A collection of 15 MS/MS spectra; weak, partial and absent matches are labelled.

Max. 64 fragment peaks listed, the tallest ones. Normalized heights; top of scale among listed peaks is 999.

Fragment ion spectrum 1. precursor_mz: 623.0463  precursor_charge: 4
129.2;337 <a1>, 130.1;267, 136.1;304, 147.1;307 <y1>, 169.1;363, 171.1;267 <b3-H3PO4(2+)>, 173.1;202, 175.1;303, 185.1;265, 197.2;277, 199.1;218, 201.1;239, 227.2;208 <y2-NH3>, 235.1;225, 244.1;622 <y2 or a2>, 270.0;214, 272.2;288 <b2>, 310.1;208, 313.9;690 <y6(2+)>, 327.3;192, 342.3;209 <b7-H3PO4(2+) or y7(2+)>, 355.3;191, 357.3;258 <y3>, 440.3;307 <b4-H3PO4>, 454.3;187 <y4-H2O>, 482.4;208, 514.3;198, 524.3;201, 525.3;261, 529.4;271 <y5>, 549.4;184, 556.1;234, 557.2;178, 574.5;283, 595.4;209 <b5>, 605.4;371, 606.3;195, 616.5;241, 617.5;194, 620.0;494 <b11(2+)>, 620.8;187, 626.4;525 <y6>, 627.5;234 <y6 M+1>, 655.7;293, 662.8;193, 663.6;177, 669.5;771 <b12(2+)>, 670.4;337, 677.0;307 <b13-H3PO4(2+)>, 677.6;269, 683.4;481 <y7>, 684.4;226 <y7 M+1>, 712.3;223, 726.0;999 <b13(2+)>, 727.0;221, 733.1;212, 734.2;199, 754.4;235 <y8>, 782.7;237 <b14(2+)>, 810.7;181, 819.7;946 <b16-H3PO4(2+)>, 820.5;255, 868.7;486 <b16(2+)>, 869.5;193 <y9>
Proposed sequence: RDS[Phospho]VGGEGDREVLLGDAGPGDLPK (99%)
Calculated mass: 2488.1595 Da | Cleavages seen: 13 of 23 | Source protein: Acetyl-coenzyme A transporter 1 (Slc33a1, Q99J27) | Neutral mass: 2488.156 Da

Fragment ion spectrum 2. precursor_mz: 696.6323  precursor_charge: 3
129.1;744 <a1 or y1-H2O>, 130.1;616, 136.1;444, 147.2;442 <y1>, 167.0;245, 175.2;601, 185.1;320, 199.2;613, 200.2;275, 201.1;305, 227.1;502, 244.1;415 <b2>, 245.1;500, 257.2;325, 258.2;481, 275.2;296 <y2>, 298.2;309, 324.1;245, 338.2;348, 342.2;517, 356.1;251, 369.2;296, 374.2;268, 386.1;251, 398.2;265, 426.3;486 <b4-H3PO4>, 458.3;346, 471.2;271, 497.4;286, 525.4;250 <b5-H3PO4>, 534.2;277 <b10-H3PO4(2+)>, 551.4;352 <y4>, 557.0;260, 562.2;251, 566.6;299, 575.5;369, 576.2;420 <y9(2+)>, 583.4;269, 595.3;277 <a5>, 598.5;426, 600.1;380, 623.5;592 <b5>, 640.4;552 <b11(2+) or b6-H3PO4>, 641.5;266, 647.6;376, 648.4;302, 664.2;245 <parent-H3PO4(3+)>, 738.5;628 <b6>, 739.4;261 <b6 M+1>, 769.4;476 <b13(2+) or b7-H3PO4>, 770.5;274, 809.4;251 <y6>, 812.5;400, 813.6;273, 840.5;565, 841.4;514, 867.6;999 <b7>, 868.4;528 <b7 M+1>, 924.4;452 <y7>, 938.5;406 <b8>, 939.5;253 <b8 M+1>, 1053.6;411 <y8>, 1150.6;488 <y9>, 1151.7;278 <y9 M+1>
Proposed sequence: RSS[Phospho]LVDEAPEDEEFEQK (80%); RS[Phospho]SLVDEAPEDEEFEQK (20%)
Source protein: Pericentriolar material 1 protein (Pcm1, Q9R0L6) | Neutral mass: 2086.875 Da

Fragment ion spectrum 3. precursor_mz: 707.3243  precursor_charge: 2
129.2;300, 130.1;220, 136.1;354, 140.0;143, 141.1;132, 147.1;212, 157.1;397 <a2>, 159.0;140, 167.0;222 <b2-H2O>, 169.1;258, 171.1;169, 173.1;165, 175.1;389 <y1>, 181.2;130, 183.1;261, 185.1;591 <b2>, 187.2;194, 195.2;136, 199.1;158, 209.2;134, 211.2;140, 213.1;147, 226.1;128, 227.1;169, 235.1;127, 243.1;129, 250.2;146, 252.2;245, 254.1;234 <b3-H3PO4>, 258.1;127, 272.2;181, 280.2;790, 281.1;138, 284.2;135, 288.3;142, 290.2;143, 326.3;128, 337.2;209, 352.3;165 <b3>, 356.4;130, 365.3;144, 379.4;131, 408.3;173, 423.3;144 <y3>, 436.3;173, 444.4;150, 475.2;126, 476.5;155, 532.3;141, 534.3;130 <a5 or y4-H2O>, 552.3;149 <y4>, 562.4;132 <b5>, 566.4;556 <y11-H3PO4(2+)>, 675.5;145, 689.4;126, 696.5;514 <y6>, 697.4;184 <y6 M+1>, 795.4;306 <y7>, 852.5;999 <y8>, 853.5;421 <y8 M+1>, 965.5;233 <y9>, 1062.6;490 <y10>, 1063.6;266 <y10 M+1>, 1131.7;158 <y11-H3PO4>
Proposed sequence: SPS[Phospho]PLGVGSETFR (98%)
Calculated mass: 1412.6337 Da | Cleavages seen: 9 of 12 | Source protein: Microtubule cross-linking factor 1 (Mtcl1, Q3UHU5) | Neutral mass: 1412.634 Da

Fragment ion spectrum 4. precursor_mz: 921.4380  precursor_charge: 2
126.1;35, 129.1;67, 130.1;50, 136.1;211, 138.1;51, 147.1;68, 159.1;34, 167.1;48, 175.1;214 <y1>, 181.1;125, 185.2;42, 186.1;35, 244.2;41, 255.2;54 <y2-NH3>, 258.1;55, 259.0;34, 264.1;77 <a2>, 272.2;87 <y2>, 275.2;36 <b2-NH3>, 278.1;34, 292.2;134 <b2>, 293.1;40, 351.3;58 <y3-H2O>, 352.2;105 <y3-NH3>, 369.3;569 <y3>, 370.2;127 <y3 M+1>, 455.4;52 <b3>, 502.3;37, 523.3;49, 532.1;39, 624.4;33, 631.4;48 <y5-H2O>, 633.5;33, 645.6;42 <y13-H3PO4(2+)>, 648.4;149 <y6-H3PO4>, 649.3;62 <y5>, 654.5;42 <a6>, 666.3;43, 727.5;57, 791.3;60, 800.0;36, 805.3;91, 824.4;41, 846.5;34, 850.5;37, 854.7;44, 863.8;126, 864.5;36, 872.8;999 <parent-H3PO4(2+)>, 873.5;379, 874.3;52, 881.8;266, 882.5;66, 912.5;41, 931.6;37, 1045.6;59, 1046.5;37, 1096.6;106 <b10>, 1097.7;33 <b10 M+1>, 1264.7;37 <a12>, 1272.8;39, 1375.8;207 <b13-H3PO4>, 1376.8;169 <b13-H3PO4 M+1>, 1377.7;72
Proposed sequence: YQYGGLNSGRPVT[Phospho]PPR (55%); YQYGGLNS[Phospho]GRPVTPPR (40%)
Source protein: Serine/threonine-protein phosphatase PP1-beta catalytic subunit (Ppp1cb, P62141) | Neutral mass: 1840.861 Da

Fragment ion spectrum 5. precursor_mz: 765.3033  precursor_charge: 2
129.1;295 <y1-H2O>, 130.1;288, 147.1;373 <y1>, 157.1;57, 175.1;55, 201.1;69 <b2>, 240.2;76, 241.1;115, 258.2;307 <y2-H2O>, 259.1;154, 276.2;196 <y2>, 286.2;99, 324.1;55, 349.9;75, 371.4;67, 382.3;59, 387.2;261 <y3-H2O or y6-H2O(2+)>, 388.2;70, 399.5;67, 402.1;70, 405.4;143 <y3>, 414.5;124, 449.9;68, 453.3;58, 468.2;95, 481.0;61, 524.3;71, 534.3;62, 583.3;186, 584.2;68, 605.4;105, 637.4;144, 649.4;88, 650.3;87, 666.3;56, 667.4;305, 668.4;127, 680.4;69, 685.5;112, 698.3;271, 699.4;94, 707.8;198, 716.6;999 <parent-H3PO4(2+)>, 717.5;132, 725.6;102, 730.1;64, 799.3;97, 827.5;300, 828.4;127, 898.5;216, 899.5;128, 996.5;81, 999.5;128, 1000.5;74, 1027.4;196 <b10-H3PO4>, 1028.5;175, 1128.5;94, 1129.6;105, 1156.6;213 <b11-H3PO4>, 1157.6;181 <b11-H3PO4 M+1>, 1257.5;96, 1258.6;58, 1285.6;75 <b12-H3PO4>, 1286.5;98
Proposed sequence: EAEQGS[Phospho]GEEKEEK (98%)
Calculated mass: 1528.5930 Da | Cleavages seen: 4 of 12 | Source protein: ATP-binding cassette sub-family F member 1 (Abcf1, Q6P542) | Neutral mass: 1528.592 Da

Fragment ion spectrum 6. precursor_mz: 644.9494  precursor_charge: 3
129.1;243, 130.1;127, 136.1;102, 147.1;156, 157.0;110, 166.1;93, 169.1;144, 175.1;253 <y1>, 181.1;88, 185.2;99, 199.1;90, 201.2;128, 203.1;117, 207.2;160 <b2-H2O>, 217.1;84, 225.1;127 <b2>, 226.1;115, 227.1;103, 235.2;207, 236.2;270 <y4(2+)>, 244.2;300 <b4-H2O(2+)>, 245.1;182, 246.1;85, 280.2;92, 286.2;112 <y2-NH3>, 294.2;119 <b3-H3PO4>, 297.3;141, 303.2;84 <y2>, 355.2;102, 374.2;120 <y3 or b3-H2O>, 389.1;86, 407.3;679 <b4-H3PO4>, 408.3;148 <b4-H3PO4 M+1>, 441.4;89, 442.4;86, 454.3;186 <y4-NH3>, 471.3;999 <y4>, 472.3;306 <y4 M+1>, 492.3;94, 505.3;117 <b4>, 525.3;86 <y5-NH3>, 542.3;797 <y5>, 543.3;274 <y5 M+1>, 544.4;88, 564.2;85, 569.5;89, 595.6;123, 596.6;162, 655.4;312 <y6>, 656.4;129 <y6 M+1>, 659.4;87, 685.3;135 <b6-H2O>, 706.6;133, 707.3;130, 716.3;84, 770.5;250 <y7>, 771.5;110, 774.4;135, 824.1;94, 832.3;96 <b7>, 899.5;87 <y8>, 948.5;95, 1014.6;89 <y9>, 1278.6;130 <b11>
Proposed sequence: HSS[Phospho]LPTESDEDIAPAQR (85%); HS[Phospho]SLPTESDEDIAPAQR (10%)
Calculated mass: 1931.8262 Da | Cleavages seen: 11 of 16 | Source protein: AP-3 complex subunit delta-1 (Ap3d1, O54774) | Neutral mass: 1931.826 Da

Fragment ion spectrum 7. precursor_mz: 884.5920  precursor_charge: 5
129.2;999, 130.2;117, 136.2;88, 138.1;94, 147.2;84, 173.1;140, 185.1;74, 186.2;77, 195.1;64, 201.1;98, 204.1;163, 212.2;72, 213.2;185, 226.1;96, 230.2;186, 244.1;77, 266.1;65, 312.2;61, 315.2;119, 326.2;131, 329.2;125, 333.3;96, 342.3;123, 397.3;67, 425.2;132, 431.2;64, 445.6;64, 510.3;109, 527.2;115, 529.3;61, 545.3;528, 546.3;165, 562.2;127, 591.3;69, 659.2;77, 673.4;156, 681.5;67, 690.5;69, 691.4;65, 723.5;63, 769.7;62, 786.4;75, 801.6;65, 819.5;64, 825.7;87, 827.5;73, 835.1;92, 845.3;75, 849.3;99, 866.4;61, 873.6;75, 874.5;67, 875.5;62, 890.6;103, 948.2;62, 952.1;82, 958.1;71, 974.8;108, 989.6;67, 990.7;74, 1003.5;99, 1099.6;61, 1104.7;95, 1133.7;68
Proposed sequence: none found
Neutral mass: 4417.924 Da

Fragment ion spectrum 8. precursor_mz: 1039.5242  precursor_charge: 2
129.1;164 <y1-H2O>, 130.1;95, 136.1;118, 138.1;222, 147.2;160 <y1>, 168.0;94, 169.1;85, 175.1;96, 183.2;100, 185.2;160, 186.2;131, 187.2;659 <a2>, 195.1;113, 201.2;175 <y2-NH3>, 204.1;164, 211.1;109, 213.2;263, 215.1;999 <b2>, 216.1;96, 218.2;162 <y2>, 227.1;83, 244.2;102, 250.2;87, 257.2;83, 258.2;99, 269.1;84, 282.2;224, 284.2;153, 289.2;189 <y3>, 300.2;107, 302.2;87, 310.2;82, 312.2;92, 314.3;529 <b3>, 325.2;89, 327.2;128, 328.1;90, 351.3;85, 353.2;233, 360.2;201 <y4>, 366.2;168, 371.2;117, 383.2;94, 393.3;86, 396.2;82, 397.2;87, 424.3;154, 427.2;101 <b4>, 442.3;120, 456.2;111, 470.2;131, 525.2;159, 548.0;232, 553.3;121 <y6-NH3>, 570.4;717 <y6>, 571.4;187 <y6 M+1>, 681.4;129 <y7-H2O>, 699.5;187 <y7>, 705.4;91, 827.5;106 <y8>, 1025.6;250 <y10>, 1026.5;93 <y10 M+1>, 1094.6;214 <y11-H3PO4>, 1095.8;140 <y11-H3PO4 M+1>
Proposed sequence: TLVLSSSPTS[Phospho]PTQEPLAAAK (80%); TLVLSSS[Phospho]PTSPTQEPLAAAK (10%); TLVLSSSPT[Phospho]SPTQEPLAAAK (5%)
Source protein: Rab-3A-interacting protein (Rab3ip, Q68EF0) | Neutral mass: 2077.034 Da

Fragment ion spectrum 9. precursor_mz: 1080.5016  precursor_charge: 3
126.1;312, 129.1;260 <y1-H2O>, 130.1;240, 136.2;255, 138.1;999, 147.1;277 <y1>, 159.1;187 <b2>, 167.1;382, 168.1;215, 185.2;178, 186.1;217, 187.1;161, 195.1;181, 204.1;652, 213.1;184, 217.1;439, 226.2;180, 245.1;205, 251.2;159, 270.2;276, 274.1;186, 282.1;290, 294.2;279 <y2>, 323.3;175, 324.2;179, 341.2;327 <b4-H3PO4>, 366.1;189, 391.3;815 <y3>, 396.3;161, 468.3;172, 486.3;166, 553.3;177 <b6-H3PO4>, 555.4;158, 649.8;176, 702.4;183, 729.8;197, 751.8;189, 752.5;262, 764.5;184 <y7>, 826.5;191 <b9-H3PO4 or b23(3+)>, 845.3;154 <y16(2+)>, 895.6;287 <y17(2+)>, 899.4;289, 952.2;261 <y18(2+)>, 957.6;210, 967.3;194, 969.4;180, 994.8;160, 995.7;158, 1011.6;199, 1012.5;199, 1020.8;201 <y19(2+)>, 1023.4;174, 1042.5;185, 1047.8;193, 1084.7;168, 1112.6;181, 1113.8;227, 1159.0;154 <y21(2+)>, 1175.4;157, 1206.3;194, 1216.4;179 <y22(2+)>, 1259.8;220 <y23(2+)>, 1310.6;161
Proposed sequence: ASLS[Phospho]PDASDFEHITADTPSRPLSATSNPFK (95%)
Calculated mass: 3238.4820 Da | Cleavages seen: 12 of 29 | Source protein: Cytospin-B (Specc1, Q5SXY1) | Neutral mass: 3238.483 Da

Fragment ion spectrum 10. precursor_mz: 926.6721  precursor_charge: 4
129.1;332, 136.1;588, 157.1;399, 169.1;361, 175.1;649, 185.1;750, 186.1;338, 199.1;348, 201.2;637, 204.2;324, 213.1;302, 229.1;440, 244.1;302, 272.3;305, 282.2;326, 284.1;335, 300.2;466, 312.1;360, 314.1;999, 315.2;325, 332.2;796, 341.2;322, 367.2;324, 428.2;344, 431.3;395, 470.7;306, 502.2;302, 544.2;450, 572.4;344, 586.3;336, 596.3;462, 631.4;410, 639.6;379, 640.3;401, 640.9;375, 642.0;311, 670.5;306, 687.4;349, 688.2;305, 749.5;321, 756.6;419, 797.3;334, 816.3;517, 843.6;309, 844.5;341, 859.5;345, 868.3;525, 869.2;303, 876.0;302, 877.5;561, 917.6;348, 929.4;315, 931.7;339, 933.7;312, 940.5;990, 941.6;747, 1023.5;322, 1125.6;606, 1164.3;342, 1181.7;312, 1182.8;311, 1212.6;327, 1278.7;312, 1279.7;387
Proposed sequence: unknown
Neutral mass: 3702.659 Da

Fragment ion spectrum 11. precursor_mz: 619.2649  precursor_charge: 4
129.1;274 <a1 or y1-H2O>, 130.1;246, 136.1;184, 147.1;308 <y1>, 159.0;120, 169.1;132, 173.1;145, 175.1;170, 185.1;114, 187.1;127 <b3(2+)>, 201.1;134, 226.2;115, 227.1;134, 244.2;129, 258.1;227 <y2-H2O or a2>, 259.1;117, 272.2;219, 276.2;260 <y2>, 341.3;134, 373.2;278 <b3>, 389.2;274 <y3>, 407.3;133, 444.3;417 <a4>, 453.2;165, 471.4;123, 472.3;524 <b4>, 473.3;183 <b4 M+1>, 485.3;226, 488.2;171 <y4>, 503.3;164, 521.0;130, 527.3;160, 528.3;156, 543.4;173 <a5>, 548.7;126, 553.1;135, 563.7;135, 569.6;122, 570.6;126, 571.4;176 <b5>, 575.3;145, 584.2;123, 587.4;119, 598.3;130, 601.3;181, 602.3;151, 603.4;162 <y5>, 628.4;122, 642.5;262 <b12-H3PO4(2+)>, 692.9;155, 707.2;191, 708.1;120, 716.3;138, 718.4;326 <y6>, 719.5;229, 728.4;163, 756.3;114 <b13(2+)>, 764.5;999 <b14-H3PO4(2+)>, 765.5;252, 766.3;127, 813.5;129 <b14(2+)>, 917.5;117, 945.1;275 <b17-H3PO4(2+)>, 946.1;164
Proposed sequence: RESVVS[Phospho]GDDRAEEDMDDVLEK (99%)
Calculated mass: 2473.0316 Da | Cleavages seen: 11 of 20 | Source protein: Microtubule-associated protein 1B (Map1b, P14873) | Neutral mass: 2473.030 Da

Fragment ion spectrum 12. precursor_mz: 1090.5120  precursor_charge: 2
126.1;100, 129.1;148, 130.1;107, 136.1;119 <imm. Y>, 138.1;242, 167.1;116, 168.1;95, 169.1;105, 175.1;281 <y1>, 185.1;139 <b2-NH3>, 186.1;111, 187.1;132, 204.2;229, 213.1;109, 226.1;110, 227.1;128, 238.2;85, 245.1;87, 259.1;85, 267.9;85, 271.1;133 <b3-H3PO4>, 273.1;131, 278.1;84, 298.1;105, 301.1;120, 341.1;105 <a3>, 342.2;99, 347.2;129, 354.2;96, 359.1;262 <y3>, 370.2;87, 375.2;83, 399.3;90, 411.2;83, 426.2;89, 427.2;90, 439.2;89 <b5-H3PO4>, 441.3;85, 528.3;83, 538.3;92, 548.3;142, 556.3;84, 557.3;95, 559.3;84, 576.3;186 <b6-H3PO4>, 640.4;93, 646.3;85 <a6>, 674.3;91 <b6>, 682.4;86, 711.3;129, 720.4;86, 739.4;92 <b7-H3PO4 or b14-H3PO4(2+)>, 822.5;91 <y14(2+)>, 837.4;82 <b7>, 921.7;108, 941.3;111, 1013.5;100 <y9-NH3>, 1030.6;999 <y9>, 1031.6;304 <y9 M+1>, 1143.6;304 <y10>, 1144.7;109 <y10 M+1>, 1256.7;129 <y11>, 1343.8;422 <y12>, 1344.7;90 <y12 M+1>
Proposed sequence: SNS[Phospho]PAHYSLLPSLQMDALR (50%); S[Phospho]NSPAHYSLLPSLQMDALR (45%)
Source protein: Connector enhancer of kinase suppressor of ras 2 (Cnksr2, Q80YA9) | Neutral mass: 2179.009 Da

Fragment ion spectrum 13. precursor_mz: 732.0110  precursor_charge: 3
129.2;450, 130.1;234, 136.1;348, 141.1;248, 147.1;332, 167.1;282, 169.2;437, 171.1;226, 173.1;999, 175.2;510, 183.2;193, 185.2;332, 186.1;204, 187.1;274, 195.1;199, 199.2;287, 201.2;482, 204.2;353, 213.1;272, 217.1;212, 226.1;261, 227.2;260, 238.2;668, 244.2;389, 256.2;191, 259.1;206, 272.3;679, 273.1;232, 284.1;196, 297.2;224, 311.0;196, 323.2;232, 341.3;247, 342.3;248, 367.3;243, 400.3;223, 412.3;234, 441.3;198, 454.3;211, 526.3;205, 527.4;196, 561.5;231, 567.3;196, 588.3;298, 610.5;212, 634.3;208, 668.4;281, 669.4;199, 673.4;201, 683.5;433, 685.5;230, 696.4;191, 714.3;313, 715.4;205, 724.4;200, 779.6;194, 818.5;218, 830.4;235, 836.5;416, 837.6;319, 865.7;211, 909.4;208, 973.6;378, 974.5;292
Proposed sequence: no peptide assigned
Neutral mass: 2193.011 Da

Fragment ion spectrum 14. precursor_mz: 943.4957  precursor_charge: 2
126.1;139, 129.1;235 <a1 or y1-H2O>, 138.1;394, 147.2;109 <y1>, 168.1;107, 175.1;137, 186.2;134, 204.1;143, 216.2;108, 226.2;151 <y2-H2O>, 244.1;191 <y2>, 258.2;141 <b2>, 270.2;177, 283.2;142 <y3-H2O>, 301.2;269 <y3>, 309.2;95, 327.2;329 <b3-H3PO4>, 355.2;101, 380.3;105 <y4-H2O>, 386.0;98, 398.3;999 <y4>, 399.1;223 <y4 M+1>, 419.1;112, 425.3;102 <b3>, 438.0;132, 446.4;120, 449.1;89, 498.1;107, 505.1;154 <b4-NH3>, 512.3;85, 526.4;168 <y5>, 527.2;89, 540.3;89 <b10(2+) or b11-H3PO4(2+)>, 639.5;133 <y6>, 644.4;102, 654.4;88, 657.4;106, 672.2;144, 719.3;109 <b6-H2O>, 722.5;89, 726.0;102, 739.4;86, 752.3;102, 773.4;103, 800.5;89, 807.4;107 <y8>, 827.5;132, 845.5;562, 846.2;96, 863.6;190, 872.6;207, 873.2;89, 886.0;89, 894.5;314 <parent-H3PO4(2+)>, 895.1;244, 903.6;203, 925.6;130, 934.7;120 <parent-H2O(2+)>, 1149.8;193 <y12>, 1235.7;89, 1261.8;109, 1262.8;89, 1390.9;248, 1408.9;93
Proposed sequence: RTS[Phospho]PSKPSSAPALKPGPK (70%); RT[Phospho]SPSKPSSAPALKPGPK (20%)
Source protein: Microtubule-associated protein 4 (Map4, P27546) | Neutral mass: 1884.977 Da

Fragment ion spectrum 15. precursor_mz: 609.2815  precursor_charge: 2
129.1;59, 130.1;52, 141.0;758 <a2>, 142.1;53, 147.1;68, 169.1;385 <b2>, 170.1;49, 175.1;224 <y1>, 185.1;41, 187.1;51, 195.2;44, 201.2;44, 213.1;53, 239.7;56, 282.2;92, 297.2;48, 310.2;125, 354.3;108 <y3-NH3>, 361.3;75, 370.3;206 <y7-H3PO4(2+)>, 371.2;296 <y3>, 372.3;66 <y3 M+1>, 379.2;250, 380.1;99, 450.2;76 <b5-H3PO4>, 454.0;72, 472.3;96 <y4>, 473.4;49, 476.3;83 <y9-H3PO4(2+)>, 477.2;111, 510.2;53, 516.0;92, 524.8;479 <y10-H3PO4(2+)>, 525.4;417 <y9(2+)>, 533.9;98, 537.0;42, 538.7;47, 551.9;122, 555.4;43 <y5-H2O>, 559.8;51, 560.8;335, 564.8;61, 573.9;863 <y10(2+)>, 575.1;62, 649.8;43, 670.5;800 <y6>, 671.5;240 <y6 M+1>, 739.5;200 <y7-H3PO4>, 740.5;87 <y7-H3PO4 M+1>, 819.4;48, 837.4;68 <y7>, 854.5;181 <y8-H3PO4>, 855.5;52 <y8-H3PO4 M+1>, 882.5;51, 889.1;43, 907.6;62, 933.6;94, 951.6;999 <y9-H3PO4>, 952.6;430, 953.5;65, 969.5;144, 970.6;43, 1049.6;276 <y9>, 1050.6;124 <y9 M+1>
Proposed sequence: APPDS[Phospho]PTTPVR (95%)
Calculated mass: 1216.5489 Da | Cleavages seen: 7 of 10 | Source protein: Tau-tubulin kinase 1 (Ttbk1, Q6PCN3) | Neutral mass: 1216.548 Da

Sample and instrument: The sample was sourced from Mus musculus. Spectra were acquired on Orbitrap Fusion Lumos. Fragments were measured at unit resolution, so match them within 0.5 m/z.